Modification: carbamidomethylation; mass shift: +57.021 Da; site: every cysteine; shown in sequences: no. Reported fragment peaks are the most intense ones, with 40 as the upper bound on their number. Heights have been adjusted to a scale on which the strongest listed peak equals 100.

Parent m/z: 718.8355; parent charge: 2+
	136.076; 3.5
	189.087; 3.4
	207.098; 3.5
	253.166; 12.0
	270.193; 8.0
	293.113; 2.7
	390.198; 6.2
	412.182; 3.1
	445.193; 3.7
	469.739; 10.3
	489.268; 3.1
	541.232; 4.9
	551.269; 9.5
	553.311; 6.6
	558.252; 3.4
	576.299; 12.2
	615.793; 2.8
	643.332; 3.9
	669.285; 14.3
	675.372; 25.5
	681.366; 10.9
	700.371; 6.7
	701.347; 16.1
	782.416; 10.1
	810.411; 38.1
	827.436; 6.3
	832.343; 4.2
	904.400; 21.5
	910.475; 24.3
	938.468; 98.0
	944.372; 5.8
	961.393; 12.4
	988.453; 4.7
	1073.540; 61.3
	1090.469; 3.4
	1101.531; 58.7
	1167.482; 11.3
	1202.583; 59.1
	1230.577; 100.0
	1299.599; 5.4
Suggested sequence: IRPGEQEQYEST
How sure: 99%
Other contenders: -
Modified residues: none | Calculated mass: 1435.6579 Da | Matched intensity: 79% | Bond coverage: 7 of 11 | Protein: Protein 4.1 (EPB41, P11171) | Termini: one end was not made by the enzyme | Residues the ladder does not order: I1-R2, P3-E5, S11-T12
Peak assignments: 207.10 y2, 1167.48 y10, 270.19 b2, 553.31 b5, 681.37 b6, 810.41 b7, 938.47 b8, 469.74 b8^2, 1101.53 b9, 551.27 b9^2, 1230.58 b10, 615.79 b10^2, 189.09 y2-18, 253.17 b2-17, 1299.60 b11-18, 782.42 a7, 910.48 a8, 1073.54 a9, 1202.58 a10, 293.11 internal-YE, 412.18 internal-PGEQ, 669.29 internal-PGEQEQ, 136.08 imm(Y)

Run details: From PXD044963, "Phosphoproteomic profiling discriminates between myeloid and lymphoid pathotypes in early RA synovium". Sample origin: Homo sapiens. The protease used was trypsin. Spectra were acquired on Q Exactive.